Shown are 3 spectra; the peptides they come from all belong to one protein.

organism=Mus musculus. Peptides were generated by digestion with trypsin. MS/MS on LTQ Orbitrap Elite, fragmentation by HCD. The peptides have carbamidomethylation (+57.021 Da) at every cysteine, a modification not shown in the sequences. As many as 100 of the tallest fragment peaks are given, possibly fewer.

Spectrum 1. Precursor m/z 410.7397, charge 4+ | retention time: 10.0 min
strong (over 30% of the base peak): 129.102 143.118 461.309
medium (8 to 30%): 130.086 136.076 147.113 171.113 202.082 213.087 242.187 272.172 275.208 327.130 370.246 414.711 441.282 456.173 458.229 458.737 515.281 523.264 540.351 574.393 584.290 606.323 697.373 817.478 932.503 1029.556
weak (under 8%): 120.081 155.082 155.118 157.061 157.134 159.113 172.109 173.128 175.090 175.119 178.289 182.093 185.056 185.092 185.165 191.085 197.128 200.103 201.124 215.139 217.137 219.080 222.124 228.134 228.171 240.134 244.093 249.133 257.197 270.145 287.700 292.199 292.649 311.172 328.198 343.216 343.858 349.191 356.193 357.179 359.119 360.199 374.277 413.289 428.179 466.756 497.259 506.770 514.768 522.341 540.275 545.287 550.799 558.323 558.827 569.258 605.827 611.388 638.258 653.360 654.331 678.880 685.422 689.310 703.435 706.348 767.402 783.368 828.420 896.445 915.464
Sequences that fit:
* AVLKQAPDNEISVKK	very high, 99%
Peak labels:
| m/z | ion |
|---|---|
| 147.113 | y1 |
| 275.208 | y2 |
| 374.277 | y3 |
| 461.309 | y4 |
| 574.393 | y5 |
| 287.700 | y5 2+ |
| 703.435 | y6 |
| 817.478 | y7 |
| 932.503 | y8 |
| 466.756 | y8 2+ |
| 1029.556 | y9 |
| 515.281 | y9 2+ |
| 343.858 | y9 3+ |
| 550.799 | y10 2+ |
| 678.880 | y12 2+ |
| 171.113 | b2 |
| 540.351 | b5 |
| 611.388 | b6 |
| 129.102 | y1-H2O |
| 130.086 | y1-NH3 |
| 257.197 | y2-H2O |
| 685.422 | y6-H2O |
| 343.216 | y6-H2O 2+ |
| 506.770 | y9-NH3 2+ |
| 605.827 | y11-H2O 2+ |
| 606.323 | y11-NH3 2+ |
| 522.341 | b5-H2O |
| 143.118 | a2 |
| 172.109 | internal-QA-CO |
| 173.128 | internal-IS-CO |
| 185.092 | internal-PD-CO |
| 200.103 | internal-QA |
| 201.124 | internal-IS |
| 213.087 | internal-PD |
| 228.171 | internal-VK |
| 242.187 | internal-LK |
| 244.093 | internal-NE |
| 327.130 | internal-PDN |
| 328.198 | internal-KQA |
| 357.179 | internal-NEI |
| 359.119 | internal-DNE |
| 370.246 | internal-LKQ |
| 441.282 | internal-LKQA |
| 456.173 | internal-PDNE |
| 569.258 | internal-PDNEI |

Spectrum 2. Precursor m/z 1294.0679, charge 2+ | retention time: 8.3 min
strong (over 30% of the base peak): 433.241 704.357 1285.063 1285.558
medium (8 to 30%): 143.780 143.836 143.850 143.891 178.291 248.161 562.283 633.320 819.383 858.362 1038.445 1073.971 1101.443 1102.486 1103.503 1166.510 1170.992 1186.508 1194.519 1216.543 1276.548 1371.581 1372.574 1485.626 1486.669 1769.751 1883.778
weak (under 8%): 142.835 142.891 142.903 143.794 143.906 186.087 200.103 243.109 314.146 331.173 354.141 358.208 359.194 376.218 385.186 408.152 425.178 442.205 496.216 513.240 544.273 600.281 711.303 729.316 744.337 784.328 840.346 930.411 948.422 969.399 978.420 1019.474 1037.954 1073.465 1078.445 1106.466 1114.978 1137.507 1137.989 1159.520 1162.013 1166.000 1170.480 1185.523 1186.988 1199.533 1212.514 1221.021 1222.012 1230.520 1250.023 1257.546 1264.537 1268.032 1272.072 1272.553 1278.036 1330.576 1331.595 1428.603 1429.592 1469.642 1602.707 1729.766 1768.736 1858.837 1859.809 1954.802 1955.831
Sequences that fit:
* AQGGQASEEGADRNGGPGEDAAEGQTK	very high, 99%
Peak labels:
| m/z | ion |
|---|---|
| 248.161 | y2 |
| 376.218 | y3 |
| 433.241 | y4 |
| 562.283 | y5 |
| 633.320 | y6 |
| 704.357 | y7 |
| 819.383 | y8 |
| 948.422 | y9 |
| 1102.486 | y11 |
| 1159.520 | y12 |
| 1216.543 | y13 |
| 1330.576 | y14 |
| 1486.669 | y15 |
| 1729.766 | y18 |
| 1858.837 | y19 |
| 1037.954 | y21 2+ |
| 1073.465 | y22 2+ |
| 1137.507 | y23 2+ |
| 1166.000 | y24 2+ |
| 1194.519 | y25 2+ |
| 200.103 | b2 |
| 314.146 | b4 |
| 442.205 | b5 |
| 513.240 | b6 |
| 600.281 | b7 |
| 729.316 | b8 |
| 858.362 | b9 |
| 1101.443 | b12 |
| 1257.546 | b13 |
| 1371.581 | b14 |
| 1428.603 | b15 |
| 1485.626 | b16 |
| 1768.736 | b19 |
| 1883.778 | b20 |
| 1954.802 | b21 |
| 1106.466 | b24 2+ |
| 1170.480 | b25 2+ |
| 1221.021 | b26 2+ |
| 358.208 | y3-H2O |
| 359.194 | y3-NH3 |
| 544.273 | y5-H2O |
| 930.411 | y9-H2O |
| 1199.533 | y13-NH3 |
| 1469.642 | y15-NH3 |
| 1185.523 | y25-H2O 2+ |
| 1250.023 | y26-NH3 2+ |
| 425.178 | b5-NH3 |
| 496.216 | b6-NH3 |
| 711.303 | b8-H2O |
| 840.346 | b9-H2O |
| 969.399 | b11-NH3 |
| 1212.514 | b26-NH3 2+ |
| 1285.063 | parent-H2O 2+ |
| 1285.558 | parent-NH3 2+ |
| 186.087 | internal-QG |
| 243.109 | internal-QGG |
| 1073.971 | y22 2+ isotope |
| 1166.510 | y24 2+ isotope |
| 1769.751 | b19 isotope |

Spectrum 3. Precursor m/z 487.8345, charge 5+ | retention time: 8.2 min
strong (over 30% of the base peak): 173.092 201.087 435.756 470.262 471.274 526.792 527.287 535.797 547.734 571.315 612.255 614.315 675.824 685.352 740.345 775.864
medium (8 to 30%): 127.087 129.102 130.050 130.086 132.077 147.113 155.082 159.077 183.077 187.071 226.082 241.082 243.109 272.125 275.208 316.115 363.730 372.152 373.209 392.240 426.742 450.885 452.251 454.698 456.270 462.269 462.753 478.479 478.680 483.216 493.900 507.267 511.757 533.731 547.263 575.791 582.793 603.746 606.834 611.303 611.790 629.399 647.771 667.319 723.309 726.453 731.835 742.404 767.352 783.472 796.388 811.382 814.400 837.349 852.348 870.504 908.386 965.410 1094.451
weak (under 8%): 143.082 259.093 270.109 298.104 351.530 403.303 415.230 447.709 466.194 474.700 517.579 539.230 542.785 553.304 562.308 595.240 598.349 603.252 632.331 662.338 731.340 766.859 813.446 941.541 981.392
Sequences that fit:
* NQEAGHEAAGEEAAEASGPPEKKK	very high, 99%
Peak labels:
| m/z | ion |
|---|---|
| 147.113 | y1 |
| 275.208 | y2 |
| 403.303 | y3 |
| 629.399 | y5 |
| 726.453 | y6 |
| 363.730 | y6 2+ |
| 783.472 | y7 |
| 392.240 | y7 2+ |
| 870.504 | y8 |
| 435.756 | y8 2+ |
| 941.541 | y9 |
| 471.274 | y9 2+ |
| 535.797 | y10 2+ |
| 571.315 | y11 2+ |
| 606.834 | y12 2+ |
| 243.109 | b2 |
| 372.152 | b3 |
| 837.349 | b8 |
| 908.386 | b9 |
| 454.698 | b9 2+ |
| 965.410 | b10 |
| 1094.451 | b11 |
| 547.734 | b11 2+ |
| 612.255 | b12 2+ |
| 647.771 | b13 2+ |
| 129.102 | y1-H2O |
| 130.086 | y1-NH3 |
| 462.269 | y9-H2O 2+ |
| 526.792 | y10-H2O 2+ |
| 527.287 | y10-NH3 2+ |
| 562.308 | y11-H2O 2+ |
| 226.082 | b2-NH3 |
| 474.700 | b10-NH3 2+ |
| 127.087 | internal-GP-CO |
| 143.082 | internal-AA |
| 155.082 | internal-GP |
| 159.077 | internal-AS |
| 173.092 | internal-EA-CO |
| 183.077 | internal-EA-H2O |
| 187.071 | internal-GE |
| 201.087 | internal-EA |
| 241.082 | internal-EE-H2O |
| 259.093 | internal-EE |
| 272.125 | internal-EAA |
| 298.104 | internal-GEE-H2O |
| 316.115 | internal-GEE |
| 452.251 | internal-PPEK |

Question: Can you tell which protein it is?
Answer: Cell growth-regulating nucleolar protein (Lyar, Q08288).

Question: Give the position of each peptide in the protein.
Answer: NQEAGHEAAGEEAAEASGPPEKKK (223-246), AQGGQASEEGADRNGGPGEDAAEGQTK (247-273), AVLKQAPDNEISVKK (326-340).

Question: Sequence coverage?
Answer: The peptides include 66 of the 388 residues of the protein (17%).